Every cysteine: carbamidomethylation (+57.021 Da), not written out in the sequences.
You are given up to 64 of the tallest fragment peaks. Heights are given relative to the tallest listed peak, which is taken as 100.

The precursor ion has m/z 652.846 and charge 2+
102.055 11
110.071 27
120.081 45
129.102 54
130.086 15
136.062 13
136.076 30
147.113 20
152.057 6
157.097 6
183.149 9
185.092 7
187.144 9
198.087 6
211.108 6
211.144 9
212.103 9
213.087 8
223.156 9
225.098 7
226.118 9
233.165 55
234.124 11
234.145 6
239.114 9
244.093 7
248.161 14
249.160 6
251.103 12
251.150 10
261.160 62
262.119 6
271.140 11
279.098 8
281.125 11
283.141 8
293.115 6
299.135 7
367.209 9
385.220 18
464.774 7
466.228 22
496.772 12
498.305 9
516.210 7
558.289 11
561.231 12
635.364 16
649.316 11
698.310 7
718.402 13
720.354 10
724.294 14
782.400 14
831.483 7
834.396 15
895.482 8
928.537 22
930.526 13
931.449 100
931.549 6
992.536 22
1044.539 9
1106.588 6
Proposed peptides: unassigned

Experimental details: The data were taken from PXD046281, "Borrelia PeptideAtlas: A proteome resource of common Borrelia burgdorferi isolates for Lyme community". The sample under study is from Borreliella burgdorferi. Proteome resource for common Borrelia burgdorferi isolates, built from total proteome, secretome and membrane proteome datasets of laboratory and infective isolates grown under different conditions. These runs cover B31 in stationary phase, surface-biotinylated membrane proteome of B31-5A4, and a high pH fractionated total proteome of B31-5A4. Recorded for this sample: run type: fraction series; strain: B31-5A4; extract: total proteome, high pH reversed-phase fractionation; fraction: fraction 3.